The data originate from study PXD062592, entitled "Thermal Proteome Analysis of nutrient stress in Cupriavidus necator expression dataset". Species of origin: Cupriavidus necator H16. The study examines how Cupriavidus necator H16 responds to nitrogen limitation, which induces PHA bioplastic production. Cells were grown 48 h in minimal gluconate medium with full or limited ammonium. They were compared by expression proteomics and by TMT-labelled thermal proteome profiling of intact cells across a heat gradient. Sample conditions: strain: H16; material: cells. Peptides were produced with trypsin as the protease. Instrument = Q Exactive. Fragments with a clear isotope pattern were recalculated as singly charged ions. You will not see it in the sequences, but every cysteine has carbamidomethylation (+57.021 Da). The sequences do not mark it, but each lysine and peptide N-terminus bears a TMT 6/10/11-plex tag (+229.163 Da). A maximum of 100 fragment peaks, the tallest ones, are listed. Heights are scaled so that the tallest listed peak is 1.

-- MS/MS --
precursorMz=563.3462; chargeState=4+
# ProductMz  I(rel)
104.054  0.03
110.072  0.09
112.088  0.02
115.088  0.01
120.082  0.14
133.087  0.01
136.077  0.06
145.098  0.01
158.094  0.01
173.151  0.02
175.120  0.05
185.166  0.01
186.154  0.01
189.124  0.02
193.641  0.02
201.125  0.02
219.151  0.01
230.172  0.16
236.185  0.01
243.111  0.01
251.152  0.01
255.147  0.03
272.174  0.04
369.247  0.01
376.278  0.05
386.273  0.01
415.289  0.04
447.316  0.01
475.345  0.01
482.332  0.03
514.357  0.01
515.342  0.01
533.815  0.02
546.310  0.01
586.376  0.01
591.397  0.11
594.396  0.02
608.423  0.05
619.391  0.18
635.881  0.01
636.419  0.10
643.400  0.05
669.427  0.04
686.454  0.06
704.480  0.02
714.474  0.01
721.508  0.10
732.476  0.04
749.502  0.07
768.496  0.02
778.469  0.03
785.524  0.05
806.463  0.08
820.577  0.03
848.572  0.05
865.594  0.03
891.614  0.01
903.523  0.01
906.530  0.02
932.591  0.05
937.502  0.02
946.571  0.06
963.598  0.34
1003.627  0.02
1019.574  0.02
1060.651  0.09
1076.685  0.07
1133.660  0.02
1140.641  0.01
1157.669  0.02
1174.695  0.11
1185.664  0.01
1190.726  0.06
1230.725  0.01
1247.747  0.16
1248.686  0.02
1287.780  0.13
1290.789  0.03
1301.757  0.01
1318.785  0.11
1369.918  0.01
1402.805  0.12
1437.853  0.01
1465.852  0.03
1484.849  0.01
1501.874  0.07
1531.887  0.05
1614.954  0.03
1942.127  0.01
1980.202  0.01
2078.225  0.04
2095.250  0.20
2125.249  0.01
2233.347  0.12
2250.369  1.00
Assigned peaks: 175.120: y1 +R | 272.174: y2 +P | 686.454: y4 +GK | 785.524: y5 +V | 932.591: y6 +F | 1003.627: y7 +A | 1060.651: y8 +G | 1174.695: y9 +N | 1287.780: y10 +L | 1402.805: y11 +D | 1501.874: y12 +V | 1614.954: y13 +L | 386.273: b1 +R | 193.641: b1^2+ | 636.419: b3 +LH | 749.502: b4 +L | 848.572: b5 +V | 963.598: b6 +D | 1076.685: b7 +L | 1190.726: b8 +N | 1247.747: b9 +G | 1318.785: b10 +A | 1465.852: b11 +F | 158.094: y1-NH3 | 255.147: y2-NH3 | 669.427: y4-NH3 | 768.496: y5-NH3 | 1157.669: y9-NH3 | 635.881: y10-NH3^2+ | 1484.849: y12-NH3 | 482.332: b2-NH3 | 619.391: b3-NH3 | 732.476: b4-NH3 | 946.571: b6-NH3 | 1230.725: b9-NH3 | 1301.757: b10-NH3 | 608.423: a3 | 721.508: a4 | 820.577: a5 | 1290.789: a10 | 1437.853: a11 | 2250.369: precursor | 243.111: internal NGA | 251.152: internal LH | 415.289: internal GK | 514.357: internal VGK | 110.072: Imm-H | 112.088: Imm-R-NH3 | 120.082: Imm-F | 230.172: cleaved tag
Ranked matches:
1. RLHLVDLNGAFVGKPR: very strong
Chemical formula: C97[13C]8H174N28[15N]2O24
Calculated mass: 2249.3526 Da
Bond coverage: 13 of 15
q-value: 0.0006
Protein match: 1-(5-phosphoribosyl)-5-[(5-phosphoribosylamino)methylideneamino] imidazole-4-carboxamide isomerase (hisA, Q0K692)
Residues: 46-61
Neutral mass: 2249.356 Da